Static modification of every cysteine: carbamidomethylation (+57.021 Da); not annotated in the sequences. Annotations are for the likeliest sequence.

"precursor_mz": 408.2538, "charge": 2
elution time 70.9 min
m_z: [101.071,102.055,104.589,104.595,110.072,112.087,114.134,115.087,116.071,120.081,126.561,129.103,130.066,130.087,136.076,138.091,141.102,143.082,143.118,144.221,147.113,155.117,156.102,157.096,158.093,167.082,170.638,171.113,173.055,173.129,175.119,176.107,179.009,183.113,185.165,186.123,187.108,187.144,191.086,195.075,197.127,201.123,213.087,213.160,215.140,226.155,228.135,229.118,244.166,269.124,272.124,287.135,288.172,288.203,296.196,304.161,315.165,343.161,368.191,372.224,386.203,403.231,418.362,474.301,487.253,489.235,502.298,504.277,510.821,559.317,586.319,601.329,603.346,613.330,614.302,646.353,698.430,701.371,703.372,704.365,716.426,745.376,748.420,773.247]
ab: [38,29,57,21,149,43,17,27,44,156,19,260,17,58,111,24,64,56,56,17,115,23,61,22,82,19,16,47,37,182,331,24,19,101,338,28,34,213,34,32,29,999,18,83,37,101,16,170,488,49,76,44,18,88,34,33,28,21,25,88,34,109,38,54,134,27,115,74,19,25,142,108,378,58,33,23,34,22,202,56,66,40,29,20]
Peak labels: 175.119 (y1) | 304.161 (y2) | 403.231 (y3) | 502.298 (y4) | 603.346 (y5) | 716.426 (y6) | 213.160 (b2) | 158.093 (y1-NH3) | 287.135 (y2-NH3) | 386.203 (y3-NH3) | 586.319 (y5-NH3) | 296.196 (b3-H2O) | 185.165 (a2) | 102.055 (immonium E) | 112.087 (immonium R-NH3)
Best hit: VLTVVER (99%)
Mass error: +2.2 ppm; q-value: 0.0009; From protein: DNA polymerase I (polA, A0ABR4REW5); Organism: Bordetella bronchiseptica; Order not fixed by the main ion series: none
Likely interfering peptide: IGGDLSVR (2+, m/z 408.73): 171.113 (b2) | 228.135 (b3) | 343.161 (b4) | 474.301 (y4) | 646.353 (y6) | 703.372 (y7)

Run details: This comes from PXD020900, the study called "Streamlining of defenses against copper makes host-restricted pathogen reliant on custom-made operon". The analysed material came from Bordetella bronchiseptica. Recorded for this sample: material: cells; medium: Stainer-Scholte medium. Protease used: trypsin. Recorded on Q Exactive.